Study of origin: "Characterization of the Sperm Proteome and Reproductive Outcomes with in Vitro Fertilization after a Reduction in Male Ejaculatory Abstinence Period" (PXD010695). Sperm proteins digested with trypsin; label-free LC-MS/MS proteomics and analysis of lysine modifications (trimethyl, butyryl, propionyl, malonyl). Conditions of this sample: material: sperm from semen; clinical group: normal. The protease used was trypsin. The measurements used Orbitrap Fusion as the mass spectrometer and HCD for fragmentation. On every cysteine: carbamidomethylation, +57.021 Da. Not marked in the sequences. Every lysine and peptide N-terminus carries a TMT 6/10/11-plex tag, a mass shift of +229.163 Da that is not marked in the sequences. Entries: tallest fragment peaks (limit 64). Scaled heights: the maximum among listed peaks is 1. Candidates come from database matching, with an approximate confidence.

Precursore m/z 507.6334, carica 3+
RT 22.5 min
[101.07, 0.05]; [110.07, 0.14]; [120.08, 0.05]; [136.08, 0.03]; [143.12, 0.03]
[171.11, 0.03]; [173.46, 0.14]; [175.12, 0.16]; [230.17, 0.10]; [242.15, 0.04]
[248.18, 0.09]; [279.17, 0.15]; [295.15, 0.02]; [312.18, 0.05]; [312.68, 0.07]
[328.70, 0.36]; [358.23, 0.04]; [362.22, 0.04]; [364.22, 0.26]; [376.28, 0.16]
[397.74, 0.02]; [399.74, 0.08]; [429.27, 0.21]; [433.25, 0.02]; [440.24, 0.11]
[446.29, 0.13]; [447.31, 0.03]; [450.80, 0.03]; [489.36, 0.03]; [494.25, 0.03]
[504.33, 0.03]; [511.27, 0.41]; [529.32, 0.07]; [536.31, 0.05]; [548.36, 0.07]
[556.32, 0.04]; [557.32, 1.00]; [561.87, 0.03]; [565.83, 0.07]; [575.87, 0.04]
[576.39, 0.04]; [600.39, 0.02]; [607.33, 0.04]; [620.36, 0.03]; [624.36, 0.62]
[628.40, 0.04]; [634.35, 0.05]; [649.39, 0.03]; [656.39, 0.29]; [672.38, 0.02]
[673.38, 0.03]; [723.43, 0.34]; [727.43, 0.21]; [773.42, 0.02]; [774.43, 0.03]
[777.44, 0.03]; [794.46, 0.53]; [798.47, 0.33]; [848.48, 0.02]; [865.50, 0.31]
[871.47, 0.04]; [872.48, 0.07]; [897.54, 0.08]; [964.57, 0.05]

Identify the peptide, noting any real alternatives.
GAAQVAAVLAQHR, probability 99%

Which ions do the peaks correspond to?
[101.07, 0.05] imm Q; [110.07, 0.14] imm H; [120.08, 0.05] ?; [136.08, 0.03] ?; [143.12, 0.03] int(VA-CO)
[171.11, 0.03] int(VA); [173.46, 0.14] ?; [175.12, 0.16] y(1); [230.17, 0.10] whole tag; [242.15, 0.04] int(VAA)
[248.18, 0.09] ?; [279.17, 0.15] ?; [295.15, 0.02] y(2)-NH3; [312.18, 0.05] y(2); [312.68, 0.07] y(5) 2+
[328.70, 0.36] ?; [358.23, 0.04] b(2); [362.22, 0.04] y(6) 2+; [364.22, 0.26] ?; [376.28, 0.16] ?
[397.74, 0.02] y(7) 2+; [399.74, 0.08] ?; [429.27, 0.21] b(3); [433.25, 0.02] y(8) 2+; [440.24, 0.11] y(3)
[446.29, 0.13] ?; [447.31, 0.03] ?; [450.80, 0.03] ?; [489.36, 0.03] ?; [494.25, 0.03] y(4)-NH3
[504.33, 0.03] ?; [511.27, 0.41] y(4); [529.32, 0.07] ?; [536.31, 0.05] ?; [548.36, 0.07] ?
[556.32, 0.04] ?; [557.32, 1.00] b(4); [561.87, 0.03] ?; [565.83, 0.07] ?; [575.87, 0.04] ?
[576.39, 0.04] ?; [600.39, 0.02] ?; [607.33, 0.04] y(5)-NH3; [620.36, 0.03] ?; [624.36, 0.62] y(5)
[628.40, 0.04] a(5); [634.35, 0.05] ?; [649.39, 0.03] ?; [656.39, 0.29] b(5); [672.38, 0.02] ?
[673.38, 0.03] ?; [723.43, 0.34] y(6); [727.43, 0.21] b(6); [773.42, 0.02] ?; [774.43, 0.03] ?
[777.44, 0.03] y(7)-NH3; [794.46, 0.53] y(7); [798.47, 0.33] b(7); [848.48, 0.02] y(8)-NH3; [865.50, 0.31] y(8)
[871.47, 0.04] ?; [872.48, 0.07] ?; [897.54, 0.08] b(8); [964.57, 0.05] y(9)

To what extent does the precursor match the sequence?
Expected m/z 507.6335; deviation -0.1 ppm.